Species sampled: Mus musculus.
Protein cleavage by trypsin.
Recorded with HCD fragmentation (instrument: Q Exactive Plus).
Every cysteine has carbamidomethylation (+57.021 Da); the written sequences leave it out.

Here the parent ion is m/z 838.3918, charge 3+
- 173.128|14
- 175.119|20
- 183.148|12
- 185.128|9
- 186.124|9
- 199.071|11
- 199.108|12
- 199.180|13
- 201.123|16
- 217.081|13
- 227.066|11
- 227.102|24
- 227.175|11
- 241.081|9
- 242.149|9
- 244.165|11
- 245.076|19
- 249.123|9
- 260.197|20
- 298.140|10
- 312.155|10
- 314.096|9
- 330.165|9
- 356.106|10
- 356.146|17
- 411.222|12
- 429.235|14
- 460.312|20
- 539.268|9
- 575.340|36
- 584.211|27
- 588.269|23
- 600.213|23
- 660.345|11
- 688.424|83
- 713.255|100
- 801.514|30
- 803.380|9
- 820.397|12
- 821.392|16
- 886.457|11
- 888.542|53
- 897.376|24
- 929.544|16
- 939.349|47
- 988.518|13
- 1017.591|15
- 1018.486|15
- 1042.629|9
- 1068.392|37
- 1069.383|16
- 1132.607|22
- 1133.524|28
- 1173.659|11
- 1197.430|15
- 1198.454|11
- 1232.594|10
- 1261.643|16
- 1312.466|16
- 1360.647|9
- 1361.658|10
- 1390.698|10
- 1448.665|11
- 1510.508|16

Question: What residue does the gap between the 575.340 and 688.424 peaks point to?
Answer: The difference is 113.084, which corresponds to leucine or isoleucine (L/I), residue mass 113.084.

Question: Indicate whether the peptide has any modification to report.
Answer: Negative.

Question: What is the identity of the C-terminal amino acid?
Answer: Residue: lysine (K).

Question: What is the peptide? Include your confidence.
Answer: AIPPGCGDEPEEEDESILDTVIK
Estimated confidence: 0.99
Competing matches: none in contention

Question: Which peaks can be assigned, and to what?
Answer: {"185.128": "b2", "260.197": "y2", "312.155": "internal-ESI-H2O", "330.165": "internal-ESI", "356.146": "internal-EPE", "429.235": "internal-SILD", "460.312": "y4", "575.340": "y5", "584.211": "internal-PPGCGD", "600.213": "internal-PEEED", "688.424": "y6", "801.514": "y7", "888.542": "y8", "897.376": "b9", "1017.591": "y9", "1132.607": "y10", "1261.643": "y11", "1390.698": "y12"}